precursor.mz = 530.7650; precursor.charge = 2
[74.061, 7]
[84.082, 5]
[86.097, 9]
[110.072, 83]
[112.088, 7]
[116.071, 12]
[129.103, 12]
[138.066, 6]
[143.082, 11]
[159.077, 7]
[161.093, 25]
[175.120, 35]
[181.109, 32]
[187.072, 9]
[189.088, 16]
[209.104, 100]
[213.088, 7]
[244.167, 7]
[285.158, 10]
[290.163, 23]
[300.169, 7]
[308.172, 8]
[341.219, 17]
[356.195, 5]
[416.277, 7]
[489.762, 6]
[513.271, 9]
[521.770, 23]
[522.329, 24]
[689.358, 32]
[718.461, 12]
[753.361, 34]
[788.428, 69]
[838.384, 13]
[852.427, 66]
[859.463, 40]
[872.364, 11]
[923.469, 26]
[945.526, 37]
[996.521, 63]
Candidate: HAVSTAAM(+15.99)TR
Reliability: fairly high
Other candidates: nothing close
Modifications: oxidation on M8
Chemical formula: C42H73N15O15S
Monoisotopic mass: 1059.5131 Da
Error: +2.2 ppm
Explained intensity: 66%
Bonds covered: 4 of 9
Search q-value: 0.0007
Protein: Host cell factor 1 (HCFC1, P51610)
Location: 1235-1244
Species: Homo sapiens
Observed mass: 1059.515 Da
Fragment annotation: imm T at 74.061; imm H at 110.072; imm R-NH3 at 112.088; AA internal at 143.082; ST-CO internal at 161.093; y1 at 175.120; a2 at 181.109; ST internal at 189.088; b2 at 209.104; b3-H2O at 290.163; b3 at 308.172; y7-CH4SO at 689.358; y7 at 753.361; y8-CH4SO at 788.428; y8 at 852.427; y9-CH4SO at 859.463; y9 at 923.469

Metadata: Organism(s): Homo sapiens. No protease was added before measurement. MS/MS acquired on orbitrap.